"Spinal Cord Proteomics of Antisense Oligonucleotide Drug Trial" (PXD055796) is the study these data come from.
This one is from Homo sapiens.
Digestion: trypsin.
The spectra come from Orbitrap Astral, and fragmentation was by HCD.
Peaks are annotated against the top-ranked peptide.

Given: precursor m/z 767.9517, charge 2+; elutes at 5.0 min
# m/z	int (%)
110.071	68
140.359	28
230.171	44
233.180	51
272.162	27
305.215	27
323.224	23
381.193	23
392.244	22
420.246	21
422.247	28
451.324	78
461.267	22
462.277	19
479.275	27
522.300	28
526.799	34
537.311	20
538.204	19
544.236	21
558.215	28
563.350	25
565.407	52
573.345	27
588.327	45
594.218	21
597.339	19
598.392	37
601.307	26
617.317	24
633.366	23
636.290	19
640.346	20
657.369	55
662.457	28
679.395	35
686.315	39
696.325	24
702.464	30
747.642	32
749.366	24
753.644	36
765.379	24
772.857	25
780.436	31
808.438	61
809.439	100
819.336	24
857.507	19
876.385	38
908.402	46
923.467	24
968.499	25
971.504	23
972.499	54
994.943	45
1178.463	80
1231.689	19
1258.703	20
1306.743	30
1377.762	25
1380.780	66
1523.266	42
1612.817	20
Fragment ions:
m/z 451.324: y1
m/z 392.244: b1
m/z 479.275: b2
m/z 679.395: b4
m/z 808.438: b5
m/z 971.504: b6
m/z 420.246: y4-NH3^2+
m/z 461.267: b2-H2O
m/z 305.215: tag ion
Candidates, best first:
  [TMTpro]-SSTVEYLK[TMTpro] (prob. 0.80)
Measured neutral mass: 1533.889 Da